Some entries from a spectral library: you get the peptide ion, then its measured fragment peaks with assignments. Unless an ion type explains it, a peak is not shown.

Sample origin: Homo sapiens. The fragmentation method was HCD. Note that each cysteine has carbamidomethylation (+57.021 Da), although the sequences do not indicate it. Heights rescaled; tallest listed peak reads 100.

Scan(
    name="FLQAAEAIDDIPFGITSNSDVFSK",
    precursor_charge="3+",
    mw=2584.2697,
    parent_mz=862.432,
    mz_values=[234.144,242.149,302.150,381.213,389.217,415.237,531.298,660.332,690.835,699.851,731.371,796.380,844.464,883.418,966.456,984.465,1074.512,1097.546,1154.569,1187.604,1301.646,1398.690],
    intensity_values=[11.6,8.9,56.5,35.5,18.0,7.9,13.7,19.4,11.3,70.2,18.2,15.1,13.4,51.9,16.1,100.0,50.9,15.5,78.2,12.7,18.8,88.7],
    ion=["y2","internal LQ","internal PFG","y3","b3","internal IPFG","b5","b6","y13-H2O++","y13++","b7","y7","b8","y8","y9-H2O","y9","b10","y10","y11","b11","y12","y13"]
)
Confidence in the match: 99%

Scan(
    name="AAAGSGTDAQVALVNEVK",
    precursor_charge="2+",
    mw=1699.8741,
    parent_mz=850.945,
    mz_values=[115.086,129.102,130.086,143.081,147.113,200.103,489.269,588.335,701.425,772.454,871.534,999.577,1070.613,1185.651,1286.703,1343.728],
    intensity_values=[8.3,13.1,11.4,23.7,11.6,16.6,69.4,59.7,58.5,92.9,100.0,17.8,28.3,75.3,24.7,23.0],
    ion=["a2","y1-H2O","y1-NH3","b2","y1","internal AQ","y4","y5","y6","y7","y8","y9","y10","y11","y12","y13"]
)
Confidence in the match: 99%

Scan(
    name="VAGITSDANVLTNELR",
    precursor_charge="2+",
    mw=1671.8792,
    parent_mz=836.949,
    mz_values=[143.117,171.113,175.118,197.128,215.138,228.134,288.202,313.223,341.217,343.196,442.260,531.288,632.332,745.423,958.524,1029.563,1231.608,1332.667],
    intensity_values=[50.2,27.7,13.6,13.6,7.8,72.6,12.4,61.6,11.5,8.8,8.8,9.0,27.4,64.6,28.9,31.0,46.8,100.0],
    ion=["a2","b2","y1","internal IT-H2O","internal IT","b3","y2","a4","b4","internal AGIT","b5","y4","y5","y6","y8","y9","y11","y12"]
)
Confidence in the match: 99%

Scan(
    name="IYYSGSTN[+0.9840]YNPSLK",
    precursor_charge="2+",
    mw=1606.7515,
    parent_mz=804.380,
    mz_values=[129.102,130.086,136.075,147.112,173.128,183.113,189.087,201.123,223.107,249.159,251.102,277.154,299.138,327.133,347.229,440.220,444.281,558.324,657.301,721.390,795.385,836.418,937.464,1024.497,1081.517,1150.535,1168.547,1313.597,1331.611,1494.673],
    intensity_values=[8.8,5.7,100.0,12.7,30.5,4.1,4.5,22.6,9.5,82.7,10.1,63.3,14.2,6.6,3.6,6.8,40.0,10.3,4.2,14.2,5.5,9.6,13.1,10.7,32.3,5.0,45.5,5.5,34.4,4.8],
    ion=["y1-H2O","y1-NH3","imm. Y","y1","internal SL-CO","internal SL-H2O","internal ST","internal SL","internal YS-CO","a2","internal YS","b2","internal YY-CO","internal YY","y3","b3","y4","y5","y12-H2O++","y6","precursor-H2O++","y7","y8","y9","y10","y11-H2O","y11","y12-H2O","y12","y13"]
)
Confidence in the match: 99%